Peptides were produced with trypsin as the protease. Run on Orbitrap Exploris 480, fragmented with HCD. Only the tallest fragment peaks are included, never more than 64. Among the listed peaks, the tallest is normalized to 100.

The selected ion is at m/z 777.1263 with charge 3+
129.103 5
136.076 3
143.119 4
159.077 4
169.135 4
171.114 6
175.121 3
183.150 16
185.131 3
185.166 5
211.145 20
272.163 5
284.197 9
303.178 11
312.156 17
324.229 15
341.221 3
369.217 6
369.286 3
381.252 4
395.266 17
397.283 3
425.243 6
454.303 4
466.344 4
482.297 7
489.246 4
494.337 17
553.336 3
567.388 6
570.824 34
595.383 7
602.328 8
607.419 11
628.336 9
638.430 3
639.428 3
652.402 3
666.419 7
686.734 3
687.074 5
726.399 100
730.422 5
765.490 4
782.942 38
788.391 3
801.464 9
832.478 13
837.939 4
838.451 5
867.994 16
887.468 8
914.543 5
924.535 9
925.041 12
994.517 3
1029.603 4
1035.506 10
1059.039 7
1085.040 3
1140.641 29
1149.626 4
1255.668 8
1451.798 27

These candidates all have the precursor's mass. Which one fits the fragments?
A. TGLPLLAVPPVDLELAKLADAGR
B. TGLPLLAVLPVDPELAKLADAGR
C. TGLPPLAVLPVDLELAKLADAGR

Choice B, TGLPLLAVLPVDPELAKLADAGR.

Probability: 99%
Annotated peaks:
- 726.399: y14^2
- 782.942: y15^2
- 570.824: y11^2
- 1140.641: y11
- 1451.798: y14
- 211.145: internal-LP
- 312.156: internal-PVD
- 395.266: internal-PLLA
- 494.337: internal-PLLAV
- 183.150: internal-LP-CO
- 867.994: y17^2
- 324.229: internal-LPL
- 832.478: y16^2
- 925.041: y18^2 isotope
- 303.178: y3
- 607.419: internal-PLLAVL
- 628.336: y12^2
- 284.197: internal-LAV
- 801.464: y8
- 924.535: y18^2
- 1255.668: y12
- 602.328: y6
- 666.419: b7
- 482.297: b5
- 595.383: b6
- 171.114: internal-GL
- 567.388: a6
- 369.217: b4
- 425.243: internal-LPVD
- 272.163: b3
- 730.422: y7
- 914.543: y9
- 687.074: y20^3 isotope
- 159.077: b2
- 489.246: y5
- 381.252: internal-GLPL
- 1029.603: y20^2
- 454.303: a5
- 143.119: internal-GL-CO
- 765.490: b8
- 185.131: internal-LA
- 175.121: y1
- 397.283: internal-LLAV
- 686.734: y20^3
- 341.221: a4
- 652.402: internal-PELAKL
- 638.430: a7